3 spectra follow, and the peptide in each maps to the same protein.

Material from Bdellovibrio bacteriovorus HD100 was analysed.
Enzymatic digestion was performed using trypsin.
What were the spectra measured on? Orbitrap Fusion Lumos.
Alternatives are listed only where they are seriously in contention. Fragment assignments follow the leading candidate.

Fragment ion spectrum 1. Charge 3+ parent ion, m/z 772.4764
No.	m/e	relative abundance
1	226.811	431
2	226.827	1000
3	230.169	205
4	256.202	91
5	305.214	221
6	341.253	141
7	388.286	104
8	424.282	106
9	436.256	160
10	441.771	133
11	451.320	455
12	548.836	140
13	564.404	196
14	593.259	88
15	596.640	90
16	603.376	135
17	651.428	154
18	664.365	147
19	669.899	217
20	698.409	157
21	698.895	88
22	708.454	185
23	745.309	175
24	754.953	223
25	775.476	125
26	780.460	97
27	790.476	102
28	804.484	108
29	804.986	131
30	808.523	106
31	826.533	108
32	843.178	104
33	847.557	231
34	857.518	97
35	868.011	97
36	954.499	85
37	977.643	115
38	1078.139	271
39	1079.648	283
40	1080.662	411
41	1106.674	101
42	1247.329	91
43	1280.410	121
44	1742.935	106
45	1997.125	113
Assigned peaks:
* 305.21 = tag ion
* 436.26 = b1
* 451.32 = y1
* 548.84 = b4(2+)
* 564.40 = y2
* 664.37 = b3
* 669.90 = b6(2+)
* 698.41 = b7(2+)
* 708.45 = y4
* 754.95 = b8(2+)
* 804.48 = b9(2+)
* 804.99 = b9(2+) iso1
* 826.53 = y10(2+)
* 868.01 = b11-NH3(2+)
* 1079.65 = b4-NH3
* 1106.67 = y8
Candidates:
- [TMTpro]-MLDK[TMTpro]IEGLVSGLK[TMTpro], 0.99

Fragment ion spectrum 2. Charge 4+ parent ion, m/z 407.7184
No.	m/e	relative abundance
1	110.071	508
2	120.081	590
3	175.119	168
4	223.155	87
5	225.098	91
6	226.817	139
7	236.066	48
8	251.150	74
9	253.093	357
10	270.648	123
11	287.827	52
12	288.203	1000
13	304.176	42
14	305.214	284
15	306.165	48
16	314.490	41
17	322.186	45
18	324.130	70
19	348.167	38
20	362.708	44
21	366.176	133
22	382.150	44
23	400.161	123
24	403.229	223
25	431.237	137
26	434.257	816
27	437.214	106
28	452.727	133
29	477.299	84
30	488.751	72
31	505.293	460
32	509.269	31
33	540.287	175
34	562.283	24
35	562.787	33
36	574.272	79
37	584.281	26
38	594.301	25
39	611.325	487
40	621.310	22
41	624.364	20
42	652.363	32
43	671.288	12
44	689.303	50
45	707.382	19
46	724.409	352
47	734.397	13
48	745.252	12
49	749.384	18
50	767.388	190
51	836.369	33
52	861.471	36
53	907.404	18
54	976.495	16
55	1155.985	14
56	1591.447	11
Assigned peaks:
* 110.07 = imm H
* 120.08 = imm F
* 175.12 = y1
* 223.16 = int(HL-CO)
* 225.10 = int(DH-CO)
* 251.15 = int(HL)
* 253.09 = int(DH)
* 270.65 = y4(2+)
* 287.83 = y7(3+)
* 288.20 = y2
* 305.21 = tag ion
* 306.17 = y5(2+)
* 322.19 = int(HLA)
* 324.13 = int(AHD)
* 362.71 = y6(2+)
* 366.18 = int(DHL)
* 400.16 = int(FDH)
* 403.23 = y3
* 431.24 = y7(2+)
* 434.26 = b1
* 437.21 = int(DHLA)
* 452.73 = b5(2+)
* 477.30 = a2
* 488.75 = y8(2+)
* 505.29 = b2
* 509.27 = b6(2+)
* 540.29 = y4
* 562.28 = y9(2+)
* 562.79 = y9(2+) iso1
* 594.30 = y5-NH3
* 611.33 = y5
* 624.36 = a3
* 652.36 = b3
* 707.38 = y6-NH3
* 724.41 = y6
* 749.38 = b4-H2O
* 767.39 = b4
* 861.47 = y7
* 976.50 = y8
Candidates:
- [TMTpro]-EAFDHLAHDIR, 0.99

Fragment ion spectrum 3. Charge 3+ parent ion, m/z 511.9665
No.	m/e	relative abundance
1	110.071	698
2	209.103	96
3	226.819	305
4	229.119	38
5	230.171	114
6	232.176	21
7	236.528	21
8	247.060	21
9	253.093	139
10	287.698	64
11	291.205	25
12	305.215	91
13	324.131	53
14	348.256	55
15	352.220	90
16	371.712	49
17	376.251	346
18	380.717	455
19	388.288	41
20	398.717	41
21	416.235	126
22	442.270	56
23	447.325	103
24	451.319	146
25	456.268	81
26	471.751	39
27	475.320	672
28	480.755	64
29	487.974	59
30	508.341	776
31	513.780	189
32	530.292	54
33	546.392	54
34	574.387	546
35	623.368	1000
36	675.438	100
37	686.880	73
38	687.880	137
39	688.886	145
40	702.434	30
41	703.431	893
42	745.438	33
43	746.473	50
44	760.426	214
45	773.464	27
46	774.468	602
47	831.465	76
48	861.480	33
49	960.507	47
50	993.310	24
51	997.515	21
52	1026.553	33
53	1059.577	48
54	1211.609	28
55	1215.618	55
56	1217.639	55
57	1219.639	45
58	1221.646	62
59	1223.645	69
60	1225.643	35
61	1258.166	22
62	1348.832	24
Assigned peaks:
* 110.07 = imm H
* 209.10 = int(AH)
* 229.12 = int(VE)
* 253.09 = int(HD)
* 305.22 = tag ion
* 324.13 = int(AHD)
* 348.26 = a1
* 371.71 = y4-H2O(2+)
* 376.25 = b1
* 380.72 = y4(2+)
* 416.24 = y5(2+)
* 447.33 = a2
* 451.32 = y1
* 456.27 = b6(2+)
* 471.75 = y6-H2O(2+)
* 475.32 = b2
* 480.76 = y6(2+)
* 508.34 = y2
* 513.78 = b7(2+)
* 530.29 = y7(2+)
* 546.39 = a3
* 574.39 = b3
* 623.37 = y3
* 675.44 = a4
* 703.43 = b4
* 746.47 = a5
* 760.43 = y4
* 774.47 = b5
* 831.47 = y5
* 960.51 = y6
* 1026.55 = b7
* 1059.58 = y7
Candidates:
- [TMTpro]-AVVEAHDGK[TMTpro], 0.99

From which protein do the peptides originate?
histidine kinase (ragB, Q6MHZ1).

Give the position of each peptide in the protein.
MLDKIEGLVSGLK (237-249), EAFDHLAHDIR (250-260), AVVEAHDGK (439-447).

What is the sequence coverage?
33 of 470 residues covered (7%).